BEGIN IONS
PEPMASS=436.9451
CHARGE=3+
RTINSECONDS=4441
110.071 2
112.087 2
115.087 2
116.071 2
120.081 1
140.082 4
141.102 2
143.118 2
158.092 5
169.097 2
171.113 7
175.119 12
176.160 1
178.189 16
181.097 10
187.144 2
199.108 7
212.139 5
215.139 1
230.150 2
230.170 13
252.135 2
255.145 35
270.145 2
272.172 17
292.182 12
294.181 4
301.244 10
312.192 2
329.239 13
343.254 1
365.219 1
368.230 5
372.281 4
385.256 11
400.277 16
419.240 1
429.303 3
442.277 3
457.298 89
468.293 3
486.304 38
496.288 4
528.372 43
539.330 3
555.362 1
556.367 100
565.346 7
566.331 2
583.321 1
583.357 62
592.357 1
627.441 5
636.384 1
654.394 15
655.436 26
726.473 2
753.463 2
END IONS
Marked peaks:
* 175.119 = y1
* 272.172 = y2
* 385.256 = y3
* 486.304 = y4
* 583.357 = y5
* 292.182 = y5²⁺
* 654.394 = y6
* 753.463 = y7
* 329.239 = b1
* 400.277 = b2
* 457.298 = b3
* 556.367 = b4
* 655.436 = b5
* 726.473 = b6
* 158.092 = y1-NH3
* 255.145 = y2-NH3
* 368.230 = y3-NH3
* 468.293 = y4-H2O
* 565.346 = y5-H2O
* 566.331 = y5-NH3
* 636.384 = y6-H2O
* 301.244 = a1
* 372.281 = a2
* 429.303 = a3
* 528.372 = a4
* 627.441 = a5
* 141.102 = int. AP-CO
* 143.118 = int. VA-CO
* 169.097 = int. AP
* 171.113 = int. VA
* 181.097 = int. PT-H2O
* 187.144 = int. TL-CO
* 199.108 = int. PT
* 215.139 = int. TL
* 252.135 = int. APT-H2O
* 270.145 = int. APT
* 294.181 = int. PTL-H2O
* 312.192 = int. PTL
* 112.087 = imm. R-NH3
* 230.170 = tag ion
Possible identities:
1. [+229.1629]-VAGVVAPTLPR | secure, 99%
Modified residues: a TMT 6/10/11-plex tag on the N-terminus | Chemical formula: C57[13C]4H106N15[15N]O15 | Calculated monoisotopic mass: 1307.8128 Da | Intensity explained: 92% | Backbone bonds with an ion: 10 of 10 | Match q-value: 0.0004 | Protein: ATP-dependent DNA helicase Q1 (RECQL, P46063) | Location: 529-539 | Taxon: Homo sapiens

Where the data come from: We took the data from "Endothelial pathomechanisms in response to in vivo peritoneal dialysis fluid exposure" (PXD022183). In terms of species, the sample is from Homo sapiens. The study examines how exposure to conventional glucose-based peritoneal dialysis fluid changes the proteome of peritoneal vascular endothelium. Omental arterioles were micro-dissected from biopsies of children on peritoneal dialysis and of age-matched controls with normal renal function, then compared by TMT multiplexed proteomics; a parallel in vitro endothelial cell model tested dialysis fluid with and without alanyl-glutamine. Proteolysis: trypsin. Spectra were acquired by HCD fragmentation; the instrument was Q Exactive.